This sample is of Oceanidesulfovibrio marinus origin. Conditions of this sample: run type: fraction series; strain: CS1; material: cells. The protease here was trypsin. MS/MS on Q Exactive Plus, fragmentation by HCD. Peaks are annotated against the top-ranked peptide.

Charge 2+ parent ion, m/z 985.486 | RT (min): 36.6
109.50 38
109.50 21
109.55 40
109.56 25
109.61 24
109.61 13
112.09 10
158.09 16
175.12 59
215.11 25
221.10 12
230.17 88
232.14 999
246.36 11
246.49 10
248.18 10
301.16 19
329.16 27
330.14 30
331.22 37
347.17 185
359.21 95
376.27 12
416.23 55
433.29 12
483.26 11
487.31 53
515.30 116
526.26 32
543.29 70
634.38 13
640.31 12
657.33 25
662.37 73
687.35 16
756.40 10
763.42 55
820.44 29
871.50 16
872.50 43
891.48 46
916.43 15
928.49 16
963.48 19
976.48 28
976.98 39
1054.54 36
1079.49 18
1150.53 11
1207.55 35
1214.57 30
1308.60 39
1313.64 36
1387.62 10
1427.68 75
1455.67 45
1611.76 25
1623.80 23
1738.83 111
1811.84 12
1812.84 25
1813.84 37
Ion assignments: {"175.12": "y1 +R", "232.14": "y2 +G", "347.17": "y3 +N[Deamidated]", "543.29": "y5 +PV", "657.33": "y6 +N", "756.40": "y7 +V", "916.43": "y8 +C[Carbamidomethyl]", "1079.49": "y9 +Y", "1150.53": "y10 +A", "1207.55": "y11 +G", "1308.60": "y12 +T", "1455.67": "y13 +F", "1611.76": "y15 +GV", "359.21": "b1 +[TMT6plex]-E", "416.23": "b2 +G", "515.30": "b3 +V", "662.37": "b4 +F", "763.42": "b5 +T", "820.44": "b6 +G", "891.48": "b7 +A", "1054.54": "b8 +Y", "1214.57": "b9 +C[Carbamidomethyl]", "1313.64": "b10 +V", "1427.68": "b11 +N", "1623.80": "b13 +PV", "1738.83": "b14 +N[Deamidated]", "158.09": "y1-NH3", "215.11": "y2-NH3", "329.16": "y3-H2O", "330.14": "y3-NH3", "526.26": "y5-NH3", "640.31": "y6-NH3", "331.22": "a1", "487.31": "a3", "634.38": "a4", "976.48": "precursor-H2O^2", "976.98": "precursor-NH3^2", "112.09": "imm(R-NH3)", "230.17": "intact tag"}
Interpretation: [TMT6plex]-EGVFTGAYC[Carbamidomethyl]VNPVN[Deamidated]GR
Assignment confidence: 0.99
Competing matches: none
PTMs: a TMT 6/10/11-plex tag on the N-terminus, carbamidomethylation on C9 and deamidation on N14; Formula: C83[13C]4H133N22[15N]O27S; Bond coverage: 14 of 15; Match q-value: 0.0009; Species: Oceanidesulfovibrio marinus; Observed mass: 1968.957 Da